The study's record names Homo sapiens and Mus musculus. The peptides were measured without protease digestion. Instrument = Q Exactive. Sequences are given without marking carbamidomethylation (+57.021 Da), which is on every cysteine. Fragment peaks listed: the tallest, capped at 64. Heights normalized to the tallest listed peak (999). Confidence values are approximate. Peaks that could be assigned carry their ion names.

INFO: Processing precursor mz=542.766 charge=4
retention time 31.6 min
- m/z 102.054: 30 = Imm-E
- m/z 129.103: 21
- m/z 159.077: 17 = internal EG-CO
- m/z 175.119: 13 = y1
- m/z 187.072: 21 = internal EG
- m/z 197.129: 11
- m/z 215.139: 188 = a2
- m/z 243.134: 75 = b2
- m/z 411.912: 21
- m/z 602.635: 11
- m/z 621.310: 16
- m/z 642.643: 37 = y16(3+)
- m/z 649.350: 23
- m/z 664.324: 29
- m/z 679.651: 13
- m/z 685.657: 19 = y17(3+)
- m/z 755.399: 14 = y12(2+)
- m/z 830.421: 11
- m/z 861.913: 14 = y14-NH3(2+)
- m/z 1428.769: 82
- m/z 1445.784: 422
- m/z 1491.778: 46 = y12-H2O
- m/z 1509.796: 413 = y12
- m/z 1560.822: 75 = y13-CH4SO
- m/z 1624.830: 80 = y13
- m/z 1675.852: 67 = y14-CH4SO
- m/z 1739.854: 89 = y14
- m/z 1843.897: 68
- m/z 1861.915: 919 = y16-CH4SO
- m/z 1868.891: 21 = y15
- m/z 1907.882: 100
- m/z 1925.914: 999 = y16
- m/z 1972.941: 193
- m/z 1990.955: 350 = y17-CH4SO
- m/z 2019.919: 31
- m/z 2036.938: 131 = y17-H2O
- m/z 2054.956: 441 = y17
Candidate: LEGEDDPDRSM(+15.99)KLSFRTR - good
Mods: oxidation on M11
Monoisotopic mass: 2167.0328 Da
Share of listed intensity explained: 79%
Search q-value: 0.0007
Neutral mass: 2167.035 Da
Residues whose order the peaks leave open: P7-T17